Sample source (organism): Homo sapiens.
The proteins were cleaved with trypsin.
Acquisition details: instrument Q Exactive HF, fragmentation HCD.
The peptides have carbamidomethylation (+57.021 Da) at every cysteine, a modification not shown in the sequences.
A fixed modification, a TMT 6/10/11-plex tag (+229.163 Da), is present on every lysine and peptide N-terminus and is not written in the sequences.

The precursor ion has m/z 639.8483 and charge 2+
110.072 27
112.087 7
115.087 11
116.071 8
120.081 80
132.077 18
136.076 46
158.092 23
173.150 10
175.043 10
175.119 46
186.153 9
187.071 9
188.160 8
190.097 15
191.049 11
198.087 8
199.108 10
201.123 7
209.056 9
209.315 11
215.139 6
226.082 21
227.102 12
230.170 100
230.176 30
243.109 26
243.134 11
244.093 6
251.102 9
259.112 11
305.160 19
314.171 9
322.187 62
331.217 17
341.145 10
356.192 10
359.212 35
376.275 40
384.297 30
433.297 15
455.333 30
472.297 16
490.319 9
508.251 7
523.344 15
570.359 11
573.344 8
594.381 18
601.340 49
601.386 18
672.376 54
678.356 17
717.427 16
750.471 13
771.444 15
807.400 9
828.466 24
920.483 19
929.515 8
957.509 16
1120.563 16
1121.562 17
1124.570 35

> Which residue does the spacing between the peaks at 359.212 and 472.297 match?
Observed difference: 113.085. Matching residue: leucine or isoleucine (L/I). Residue mass: 113.084.

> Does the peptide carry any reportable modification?
None to report.

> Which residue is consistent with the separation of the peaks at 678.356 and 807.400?
It works out to 129.044, which fits glutamate (E) (residue mass 129.043).

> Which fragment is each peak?
112.09 imm. R-17; 120.08 imm. F; 158.09 y1-17; 175.12 y1; 230.17 tag ion; 305.16 y2-17; 314.17 internal LEA; 322.19 y2; 331.22 a1; 359.21 b1; 472.30 b2; 508.25 y4; 573.34 a3; 601.34 b3; 672.38 b4; 678.36 y6; 771.44 b5; 807.40 y7; 828.47 b6; 920.48 y8; 929.52 a7; 957.51 b7

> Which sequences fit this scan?
ELEAVGEFR
Estimated confidence: 0.99

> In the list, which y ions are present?
y1, y2, y4, y6, y7 and y8.